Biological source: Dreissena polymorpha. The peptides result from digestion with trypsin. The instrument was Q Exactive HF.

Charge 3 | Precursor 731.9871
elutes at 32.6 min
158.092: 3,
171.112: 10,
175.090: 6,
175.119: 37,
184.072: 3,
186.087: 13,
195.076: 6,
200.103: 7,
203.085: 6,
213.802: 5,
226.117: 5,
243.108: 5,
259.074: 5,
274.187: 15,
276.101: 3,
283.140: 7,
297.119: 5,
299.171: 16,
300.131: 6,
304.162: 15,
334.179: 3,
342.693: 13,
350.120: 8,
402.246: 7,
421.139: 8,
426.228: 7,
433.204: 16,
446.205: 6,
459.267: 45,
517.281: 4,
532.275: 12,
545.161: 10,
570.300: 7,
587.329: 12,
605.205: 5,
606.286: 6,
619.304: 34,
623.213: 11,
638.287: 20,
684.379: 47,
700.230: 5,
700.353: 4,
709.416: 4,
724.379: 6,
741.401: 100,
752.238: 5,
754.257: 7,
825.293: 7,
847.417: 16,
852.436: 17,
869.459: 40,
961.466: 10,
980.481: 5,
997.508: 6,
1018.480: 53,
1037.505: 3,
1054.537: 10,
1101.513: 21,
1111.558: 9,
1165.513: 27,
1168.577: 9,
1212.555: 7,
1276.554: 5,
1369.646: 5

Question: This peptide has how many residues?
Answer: Residue count: 23.

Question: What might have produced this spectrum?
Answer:
- MAM[Oxidation]SADMAGGSGGGQQGPQGQVR	0.95

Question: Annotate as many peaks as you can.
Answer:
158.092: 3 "y1-NH3",
171.112: 10 "?",
175.090: 6 "a2",
175.119: 37 "y1",
184.072: 3 "?",
186.087: 13 "GQ internal",
195.076: 6 "?",
200.103: 7 "?",
203.085: 6 "b2",
213.802: 5 "?",
226.117: 5 "PQ internal",
243.108: 5 "GGQ internal",
259.074: 5 "?",
274.187: 15 "y2",
276.101: 3 "?",
283.140: 7 "QGP internal",
297.119: 5 "?",
299.171: 16 "?",
300.131: 6 "GGGQ internal",
304.162: 15 "?",
334.179: 3 "y6-NH3 2+",
342.693: 13 "y6 2+",
350.120: 8 "b3",
402.246: 7 "y3",
421.139: 8 "M[Oxidation]SAD internal",
426.228: 7 "?",
433.204: 16 "?",
446.205: 6 "?",
459.267: 45 "y4",
517.281: 4 "?",
532.275: 12 "?",
545.161: 10 "?",
570.300: 7 "y5-NH3",
587.329: 12 "y5",
605.205: 5 "b6-H2O",
606.286: 6 "?",
619.304: 34 "y13-H2O 2+",
623.213: 11 "b6",
638.287: 20 "?",
684.379: 47 "y6",
700.230: 5 "?",
700.353: 4 "?",
709.416: 4 "?",
724.379: 6 "y7-NH3",
741.401: 100 "y7",
752.238: 5 "?",
754.257: 7 "b7",
825.293: 7 "b8",
847.417: 16 "?",
852.436: 17 "y8-NH3",
869.459: 40 "y8",
961.466: 10 "?",
980.481: 5 "y9-NH3",
997.508: 6 "y9",
1018.480: 53 "?",
1037.505: 3 "y10-NH3",
1054.537: 10 "y10",
1101.513: 21 "?",
1111.558: 9 "y11",
1165.513: 27 "?",
1168.577: 9 "y12",
1212.555: 7 "?",
1276.554: 5 "?",
1369.646: 5 "y15"

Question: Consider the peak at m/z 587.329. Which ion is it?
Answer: That's y5 at m/z 587.329, in other words the last 5 residues (QGQVR), charge 1+.

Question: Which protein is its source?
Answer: Uncharacterized protein (DPMN_108715, A0A9D4K9F4), residues 729 to 751.